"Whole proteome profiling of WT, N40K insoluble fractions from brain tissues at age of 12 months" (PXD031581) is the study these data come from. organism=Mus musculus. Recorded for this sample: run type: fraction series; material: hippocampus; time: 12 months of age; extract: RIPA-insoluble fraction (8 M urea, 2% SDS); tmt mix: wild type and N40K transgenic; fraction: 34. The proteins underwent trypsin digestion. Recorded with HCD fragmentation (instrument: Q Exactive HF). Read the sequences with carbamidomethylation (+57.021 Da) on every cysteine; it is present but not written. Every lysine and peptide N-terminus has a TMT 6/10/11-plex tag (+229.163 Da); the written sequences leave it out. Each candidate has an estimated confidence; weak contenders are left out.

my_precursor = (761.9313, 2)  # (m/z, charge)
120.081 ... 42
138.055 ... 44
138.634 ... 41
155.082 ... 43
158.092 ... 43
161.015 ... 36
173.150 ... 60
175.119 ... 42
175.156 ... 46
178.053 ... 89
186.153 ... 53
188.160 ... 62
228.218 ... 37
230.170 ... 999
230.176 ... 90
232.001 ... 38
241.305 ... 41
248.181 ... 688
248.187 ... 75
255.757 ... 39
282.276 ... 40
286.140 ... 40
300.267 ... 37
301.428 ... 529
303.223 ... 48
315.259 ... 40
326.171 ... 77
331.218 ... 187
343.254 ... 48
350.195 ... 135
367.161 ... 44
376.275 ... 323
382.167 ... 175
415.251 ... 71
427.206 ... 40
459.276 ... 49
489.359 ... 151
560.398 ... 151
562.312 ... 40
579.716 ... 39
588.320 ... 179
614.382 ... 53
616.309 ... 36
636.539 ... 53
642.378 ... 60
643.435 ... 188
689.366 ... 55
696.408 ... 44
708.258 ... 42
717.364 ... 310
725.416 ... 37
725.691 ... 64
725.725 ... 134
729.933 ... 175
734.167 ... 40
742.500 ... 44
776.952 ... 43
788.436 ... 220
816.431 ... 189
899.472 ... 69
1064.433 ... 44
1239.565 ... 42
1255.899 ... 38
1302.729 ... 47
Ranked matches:
#1 TQEEVM(ox)ALK - 0.99
Mods: oxidation on M6
Theoretical neutral mass: 1521.8478 Da
Precursor mass error: +0.1 ppm
Matched intensity: 47%
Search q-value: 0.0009
Protein: ERC protein 2 (Erc2, Q6PH08)
Protein's organism: Mus musculus
Residues whose order the peaks leave open: none
Annotated peaks: 230.170 whole tag, 376.275 y1, 717.364 b4, 788.436 a5, 816.431 b5, 643.435 y4-CH4SO, 331.218 b1, 588.320 b3, 729.933 p-CH4SO++, 489.359 y2, 560.398 y3, 899.472 b6-CH4SO, 689.366 a4, 459.276 b2, 303.223 a1, 742.500 y5-CH4SO